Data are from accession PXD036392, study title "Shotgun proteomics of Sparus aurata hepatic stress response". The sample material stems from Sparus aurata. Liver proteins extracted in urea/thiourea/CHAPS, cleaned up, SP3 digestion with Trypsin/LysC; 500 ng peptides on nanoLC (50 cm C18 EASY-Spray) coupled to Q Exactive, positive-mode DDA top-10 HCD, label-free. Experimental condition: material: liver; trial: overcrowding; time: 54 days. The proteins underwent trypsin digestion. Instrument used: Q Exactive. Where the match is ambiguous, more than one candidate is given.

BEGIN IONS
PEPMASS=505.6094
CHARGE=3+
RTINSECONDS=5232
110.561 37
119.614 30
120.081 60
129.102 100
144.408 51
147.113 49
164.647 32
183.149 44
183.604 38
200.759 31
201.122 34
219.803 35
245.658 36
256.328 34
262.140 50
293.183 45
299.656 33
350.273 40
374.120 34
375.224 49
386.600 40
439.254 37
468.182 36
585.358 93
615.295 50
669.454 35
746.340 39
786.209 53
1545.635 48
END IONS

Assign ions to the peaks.
m/z 147.113: y1 +K
m/z 262.140: y2 +D
m/z 375.224: y3 +L
m/z 585.358: y5 +PI
m/z 293.183: y5++
m/z 615.295: b5
m/z 746.340: b6 +M
m/z 129.102: y1-H2O
m/z 374.120: internal DEE
m/z 439.254: internal PILD

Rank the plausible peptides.
LKDEEMLAPILDK
Estimated confidence: 0.99

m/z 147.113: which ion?
At m/z 147.113: y1, corresponding to the last residue (K), charge 1+.

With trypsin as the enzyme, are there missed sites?
Missed after K2; count 1.

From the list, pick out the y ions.
y1, y2, y3 and y5.

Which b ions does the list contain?
b5 and b6.